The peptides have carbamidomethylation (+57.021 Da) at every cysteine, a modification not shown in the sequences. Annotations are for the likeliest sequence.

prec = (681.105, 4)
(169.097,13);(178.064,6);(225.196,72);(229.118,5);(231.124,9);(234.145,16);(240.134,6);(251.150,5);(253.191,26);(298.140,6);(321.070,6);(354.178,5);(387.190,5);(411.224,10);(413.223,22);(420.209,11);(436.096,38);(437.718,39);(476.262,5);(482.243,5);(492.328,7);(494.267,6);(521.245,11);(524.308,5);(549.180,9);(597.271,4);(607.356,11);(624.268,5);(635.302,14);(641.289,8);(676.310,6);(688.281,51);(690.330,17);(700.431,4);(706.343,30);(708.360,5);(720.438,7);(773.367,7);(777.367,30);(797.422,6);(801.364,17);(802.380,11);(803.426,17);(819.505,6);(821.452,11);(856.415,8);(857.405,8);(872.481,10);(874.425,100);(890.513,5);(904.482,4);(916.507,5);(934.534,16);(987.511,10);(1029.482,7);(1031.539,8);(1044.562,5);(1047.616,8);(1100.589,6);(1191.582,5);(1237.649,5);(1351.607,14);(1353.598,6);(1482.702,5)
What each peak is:
234.145: y2
420.209: y4
635.302: y6
706.343: y7
777.367: y8
874.425: y9
437.718: y9^2
987.511: y10
494.267: y10^2
1100.589: y11
1237.649: y12
797.422: y15^2
904.482: y17^2
253.191: b2
413.223: b3
688.281: b5
801.364: b6
1029.482: b8
856.415: y9-H2O
857.405: y9-NH3
225.196: a2
773.367: a6
169.097: internal PA
229.118: internal DI
240.134: internal PAA
251.150: internal HL
321.070: internal CC
354.178: internal PAAN
436.096: internal CCD
492.328: internal KHLI
549.180: internal ICCD
Proposed peptides: {"(+26)-LICCDILDVLDKHLIPAANTGESK": "good"}
Modifications: an acetaldehyde adduct on the N-terminus; Calculated monoisotopic mass: 2720.3877 Da; Bonds covered: 16 of 23; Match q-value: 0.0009; Species: Mus musculus; Order not shown by the fragments: L1-I2, C4-D5, L10-K12, N19-T20, G21-E22, S23-K24

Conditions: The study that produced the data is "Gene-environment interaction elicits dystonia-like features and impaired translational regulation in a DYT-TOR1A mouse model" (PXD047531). The sample was sourced from Mus musculus. Experimental condition: material: cerebral cortex; treatment: naive (no nerve injury); fraction: 5. Proteolysis was carried out with trypsin. Note that the data were acquired on Orbitrap Fusion with HCD fragmentation.